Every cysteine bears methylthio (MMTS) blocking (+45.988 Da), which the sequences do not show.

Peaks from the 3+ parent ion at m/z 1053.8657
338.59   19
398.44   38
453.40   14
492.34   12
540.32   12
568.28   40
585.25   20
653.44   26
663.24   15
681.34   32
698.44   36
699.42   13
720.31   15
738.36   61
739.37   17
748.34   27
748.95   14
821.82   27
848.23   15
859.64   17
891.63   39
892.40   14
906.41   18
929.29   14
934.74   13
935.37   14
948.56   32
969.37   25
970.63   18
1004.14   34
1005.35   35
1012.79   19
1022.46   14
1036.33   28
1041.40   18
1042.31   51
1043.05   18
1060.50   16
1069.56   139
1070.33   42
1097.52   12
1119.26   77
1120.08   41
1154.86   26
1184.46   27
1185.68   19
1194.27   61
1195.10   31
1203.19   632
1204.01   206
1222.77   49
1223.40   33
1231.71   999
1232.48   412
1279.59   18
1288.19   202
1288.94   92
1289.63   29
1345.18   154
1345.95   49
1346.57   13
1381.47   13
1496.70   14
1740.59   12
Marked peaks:
398.44 y4
969.37 y9
1184.46 y11
748.34 y14++
891.63 y17++
948.56 y18++
1069.56 y20++
1119.26 y21++
1154.86 y22++
1203.19 y23++
1231.71 y24++
1288.19 y25++
1345.18 y26++
698.44 b6
1194.27 y23-H2O++
1222.77 y24-H2O++
568.28 b5-NH3
681.34 b6-NH3
738.36 b7-NH3
699.42 b6 13C
739.37 b7-NH3 13C
Peptide: LDELNLGPAVNQNSAQSSHSQVEIMVPGPK
Match confidence: secure
Modifications: none; Elemental formula: C134H219N39O47S; Explained intensity: 63%; Cleavages seen: 13 of 29; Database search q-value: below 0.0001; Precursor neutral mass: 3158.575 Da; Stretches of unproven order: L1-L4, N11-Q12, S14-Q16, S17-H19, S20-Q21, V22-V26, P27-K30

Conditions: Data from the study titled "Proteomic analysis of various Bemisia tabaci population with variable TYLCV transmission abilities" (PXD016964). The biological source of the sample is Bemisia tabaci. Proteins were cut into peptides with trypsin. The instrument used was LTQ Orbitrap Velos. The fragment scans are low resolution (about ±0.5 m/z).